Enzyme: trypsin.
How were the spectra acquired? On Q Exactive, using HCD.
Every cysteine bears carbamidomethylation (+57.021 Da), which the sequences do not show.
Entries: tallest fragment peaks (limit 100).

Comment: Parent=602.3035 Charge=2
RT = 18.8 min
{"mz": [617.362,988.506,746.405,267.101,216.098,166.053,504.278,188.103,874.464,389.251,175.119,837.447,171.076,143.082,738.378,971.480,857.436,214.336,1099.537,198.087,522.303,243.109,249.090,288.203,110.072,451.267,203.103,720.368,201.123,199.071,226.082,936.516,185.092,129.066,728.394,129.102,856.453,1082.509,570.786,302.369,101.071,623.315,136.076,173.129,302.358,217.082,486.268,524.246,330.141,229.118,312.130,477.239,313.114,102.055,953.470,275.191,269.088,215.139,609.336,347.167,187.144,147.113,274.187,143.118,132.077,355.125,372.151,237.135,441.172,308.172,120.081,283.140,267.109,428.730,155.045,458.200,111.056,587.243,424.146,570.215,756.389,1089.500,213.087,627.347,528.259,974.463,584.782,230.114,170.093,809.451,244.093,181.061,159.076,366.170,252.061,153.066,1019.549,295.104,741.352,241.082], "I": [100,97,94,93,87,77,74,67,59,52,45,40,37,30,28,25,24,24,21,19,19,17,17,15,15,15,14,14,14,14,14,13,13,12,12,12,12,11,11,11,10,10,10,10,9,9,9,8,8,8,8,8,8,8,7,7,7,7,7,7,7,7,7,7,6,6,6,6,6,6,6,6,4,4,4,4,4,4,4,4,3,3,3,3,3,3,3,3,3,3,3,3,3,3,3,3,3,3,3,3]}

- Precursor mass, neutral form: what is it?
  Neutral mass: 1202.592 Da; formula: (m/z − 1.00728) × 2.

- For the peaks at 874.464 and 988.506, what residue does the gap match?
  Subtraction gives 114.042, which matches the residue mass of asparagine (N) (114.043).

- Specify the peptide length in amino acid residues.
  Its length is 10 residues.

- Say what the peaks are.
  Imm-Q (101.071) | Imm-E (102.055) | y(1) (175.119) | int. TL-28 (187.144) | a(2) (188.103) | b(2)-18 (198.087) | b(2)-17 (199.071) | int. LD-28 (201.123) | int. TL (215.139) | b(2) (216.098) | int. DT (217.082) | int. LD (229.118) | int. NQ (243.109) | y(2) (288.203) | b(3)-18 (312.130) | b(3)-17 (313.114) | b(3) (330.141) | int. NQE (372.151) | y(3) (389.251) | y(7)-18^2+ (428.730) | b(4)-17 (441.172) | b(4) (458.200) | y(4)-18 (486.268) | y(4) (504.278) | b(5)-17 (570.215) | b(5) (587.243) | y(5) (617.362) | y(6)-18 (728.394) | y(6) (746.405) | y(7)-18 (856.453) | y(7)-17 (857.436) | y(7) (874.464) | y(8)-17 (971.480) | y(8) (988.506)

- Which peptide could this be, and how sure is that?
  NTNQELDTLR (confidence 99%)

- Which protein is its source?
  histidine kinase (JBK99_00090, A0AAN5Q0P6), residues 659 to 668 (shared; other genes: 5).

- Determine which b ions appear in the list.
  b2, b3, b4 and b5.

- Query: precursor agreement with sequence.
  m/z calculated: 602.3018. Resulting error: +2.8 ppm.